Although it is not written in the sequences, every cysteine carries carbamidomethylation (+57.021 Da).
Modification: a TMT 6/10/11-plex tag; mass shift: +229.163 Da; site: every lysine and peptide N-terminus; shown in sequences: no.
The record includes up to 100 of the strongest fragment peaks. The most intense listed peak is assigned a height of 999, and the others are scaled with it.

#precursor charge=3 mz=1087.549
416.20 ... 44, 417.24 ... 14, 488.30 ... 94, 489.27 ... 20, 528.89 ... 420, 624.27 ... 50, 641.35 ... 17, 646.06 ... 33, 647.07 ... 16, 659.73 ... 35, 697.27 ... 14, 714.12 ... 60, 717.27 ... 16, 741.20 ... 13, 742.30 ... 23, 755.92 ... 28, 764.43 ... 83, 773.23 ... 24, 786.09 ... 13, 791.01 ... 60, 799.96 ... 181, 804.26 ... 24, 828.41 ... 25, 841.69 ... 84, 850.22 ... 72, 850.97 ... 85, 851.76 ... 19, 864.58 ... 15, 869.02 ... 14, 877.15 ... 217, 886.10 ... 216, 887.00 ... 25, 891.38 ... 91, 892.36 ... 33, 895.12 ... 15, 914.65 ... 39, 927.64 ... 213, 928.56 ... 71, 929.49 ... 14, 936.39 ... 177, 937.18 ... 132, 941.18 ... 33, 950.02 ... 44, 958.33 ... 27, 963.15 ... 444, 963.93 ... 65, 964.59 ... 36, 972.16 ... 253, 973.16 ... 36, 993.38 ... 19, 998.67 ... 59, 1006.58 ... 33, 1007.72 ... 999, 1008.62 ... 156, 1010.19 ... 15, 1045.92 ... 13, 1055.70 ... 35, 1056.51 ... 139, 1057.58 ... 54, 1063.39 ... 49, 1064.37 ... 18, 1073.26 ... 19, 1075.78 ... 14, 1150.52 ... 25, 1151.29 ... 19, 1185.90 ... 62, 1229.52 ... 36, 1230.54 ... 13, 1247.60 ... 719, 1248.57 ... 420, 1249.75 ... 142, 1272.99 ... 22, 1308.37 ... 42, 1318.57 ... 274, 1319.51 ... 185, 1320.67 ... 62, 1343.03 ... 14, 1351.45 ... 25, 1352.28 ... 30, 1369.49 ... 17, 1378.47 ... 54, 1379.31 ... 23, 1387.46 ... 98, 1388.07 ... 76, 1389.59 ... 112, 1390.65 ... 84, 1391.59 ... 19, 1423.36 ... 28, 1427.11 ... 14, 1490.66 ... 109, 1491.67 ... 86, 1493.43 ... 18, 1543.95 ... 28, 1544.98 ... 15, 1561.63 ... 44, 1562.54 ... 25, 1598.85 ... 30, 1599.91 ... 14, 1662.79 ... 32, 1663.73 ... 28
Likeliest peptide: ADKPADPTTATATATAAPSGDSSASAPSER
Posterior probability: 99%
Close rivals: none found
Modified residues: only the fixed ones; Protein: Splicing factor U2af 38 kDa subunit (PAPYR_5106, A0ABQ8UJR6); Residues: 248-277; Protein's organism: Paratrimastix pyriformis; Order not fixed by the main ion series: A1-D2, K3-D6, P7-T11, G20-D21, S23-A24, S25-A26, P27-E29
Explained peaks:
  416.20 b2
  417.24 b2 isotope
  488.30 y4
  489.27 y4 isotope
  528.89 b6++
  624.27 y13++
  659.73 y14++
  764.43 b11++
  799.96 b12++
  804.26 y8
  877.15 b14-H2O++
  886.10 b14++
  891.38 y9
  892.36 y9 isotope
  927.64 b15-H2O++
  936.39 b15++
  963.15 b16-H2O++
  972.16 b16++
  1007.72 b17++
  1056.51 b6 or b18++
  1063.39 y11
  1064.37 y11 isotope
  1150.52 y12
  1229.52 y13-H2O
  1230.54 y13-H2O isotope
  1247.60 y13
  1248.57 y13 isotope
  1308.37 b24++
  1318.57 y14
  1319.51 y14 isotope
  1387.46 b26++
  1389.59 y15
  1390.65 y15 isotope
  1423.36 y28++
  1490.66 y16
  1491.67 y16 isotope
  1543.95 b29++
  1561.63 y17
  1562.54 y17 isotope
  1598.85 b12
  1599.91 b12 isotope
  1662.79 y18
  1663.73 y18 isotope

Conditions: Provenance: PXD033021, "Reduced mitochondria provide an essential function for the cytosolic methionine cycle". Organism(s): Paratrimastix pyriformis. Recorded for this sample: material: cells; tmt channels: differential centrifugation subcellular fractions (LOPIT). Enzyme used for proteolysis: trypsin. The instrument was Orbitrap Fusion, and the fragmentation method was CID. Fragments were measured at unit resolution, so match them within 0.5 m/z.